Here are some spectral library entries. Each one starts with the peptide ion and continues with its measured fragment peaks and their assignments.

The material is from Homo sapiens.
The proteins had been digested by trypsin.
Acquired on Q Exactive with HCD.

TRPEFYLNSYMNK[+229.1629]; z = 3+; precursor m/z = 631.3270
104.053 -- 13 = immonium M
110.072 -- 40
120.081 -- 22 = immonium F
133.061 -- 22
136.076 -- 82 = immonium Y
157.134 -- 9
175.119 -- 11
176.160 -- 7
230.171 -- 100 = cleaved tag
241.130 -- 11 = b(2)-NH3
246.146 -- 9
248.181 -- 12
343.255 -- 10
376.276 -- 58 = y(1)
378.217 -- 22
406.728 -- 18
458.258 -- 11
484.253 -- 11 = b(4)
490.318 -- 53 = y(2)
531.309 -- 7
559.305 -- 48
603.325 -- 8
621.364 -- 46 = y(3)
644.392 -- 7
672.390 -- 19
766.388 -- 18 = a(6)
773.440 -- 16
784.421 -- 10 = y(4)
794.384 -- 35 = b(6)
812.449 -- 9
830.458 -- 83
879.477 -- 14 = a(7)
907.467 -- 16 = b(7)
915.545 -- 10
943.544 -- 16
1014.580 -- 13
1021.514 -- 8 = b(8)
1080.548 -- 11
1090.533 -- 11 = b(9)-H2O
1102.692 -- 12
Posterior probability: 99%

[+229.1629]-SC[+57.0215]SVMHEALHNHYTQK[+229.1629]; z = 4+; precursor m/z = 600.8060
104.053 -- 8 = immonium M
110.072 -- 100 = immonium H
136.076 -- 12 = immonium Y
207.088 -- 4
224.113 -- 3 = HN-CO internal
230.170 -- 21 = cleaved tag
235.083 -- 3
248.181 -- 6
252.109 -- 10 = HN internal
267.109 -- 4 = HE internal
269.108 -- 3 = MH internal
301.130 -- 3 = HY internal
376.276 -- 18 = y(1)
451.229 -- 3 = HEAL internal
452.223 -- 4
466.220 -- 8 = b(6) 2+
477.234 -- 6 = b(2)
487.311 -- 5 = y(2)-NH3
504.335 -- 11 = y(2)
529.922 -- 3
530.741 -- 15 = b(7) 2+
535.591 -- 3
536.270 -- 9 = a(3)
546.253 -- 4 = b(3)-H2O
564.266 -- 25 = b(3)
566.261 -- 23 = b(8) 2+
605.383 -- 35 = y(3)
622.801 -- 7 = b(9) 2+
635.340 -- 14 = a(4)
663.335 -- 31 = b(4)
691.328 -- 3 = b(10) 2+
748.347 -- 6 = b(11) 2+
748.858 -- 5
766.371 -- 3
768.447 -- 21 = y(4)
794.375 -- 30 = b(5)
905.505 -- 6 = y(5)
1019.550 -- 3 = y(6)
1043.567 -- 3
1131.510 -- 3 = b(8)
Posterior probability: 99%

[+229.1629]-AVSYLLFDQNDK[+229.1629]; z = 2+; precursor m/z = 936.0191
110.072 -- 16
120.081 -- 13 = immonium F
136.076 -- 11 = immonium Y
169.134 -- 13
175.119 -- 17
183.149 -- 10
197.129 -- 11
230.170 -- 100 = cleaved tag
248.181 -- 10
273.213 -- 10 = a(1)
280.166 -- 21
298.177 -- 11
301.208 -- 22 = b(1)
345.197 -- 10
376.276 -- 47 = y(1)
400.276 -- 16 = b(2)
433.299 -- 10
458.282 -- 12
487.308 -- 17 = b(3)
513.287 -- 13
557.350 -- 33
587.430 -- 14
603.404 -- 26
609.300 -- 17
650.372 -- 17 = b(4)
688.392 -- 20
723.379 -- 13
725.445 -- 10
733.406 -- 13 = y(4)
763.456 -- 22 = b(5)
789.441 -- 10
790.384 -- 19
876.528 -- 15
917.502 -- 12
982.543 -- 13
1004.531 -- 17
1073.504 -- 16
1370.676 -- 17
1371.678 -- 22
1713.936 -- 10
Posterior probability: 99%

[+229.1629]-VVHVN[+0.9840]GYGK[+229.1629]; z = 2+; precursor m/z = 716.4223
110.072 -- 18 = immonium H
138.055 -- 8
157.133 -- 3
173.150 -- 7
175.119 -- 6
175.156 -- 5
188.160 -- 6
209.140 -- 3 = VH-CO internal
230.171 -- 100 = cleaved tag
237.134 -- 11 = VH internal
248.181 -- 19
301.244 -- 26 = a(1)
315.260 -- 3
329.239 -- 46 = b(1)
336.203 -- 3 = VHV internal
376.275 -- 21 = y(1)
400.316 -- 5 = a(2)
428.308 -- 38 = b(2)
433.300 -- 10 = y(2)
513.336 -- 5
537.371 -- 12 = a(3)
565.365 -- 40 = b(3)
596.356 -- 6 = y(3)
653.382 -- 58 = y(4)
664.434 -- 11 = b(4)
684.383 -- 7
751.378 -- 6 = y(5)-NH3
768.411 -- 48 = y(5)
771.415 -- 6
779.462 -- 24 = b(5)
867.478 -- 18 = y(6)
918.470 -- 3
1004.532 -- 14 = y(7)
1103.596 -- 8 = y(8)
1256.660 -- 3
1257.670 -- 3
1259.678 -- 3
1272.679 -- 3
1273.701 -- 12
1274.702 -- 19
Posterior probability: 99%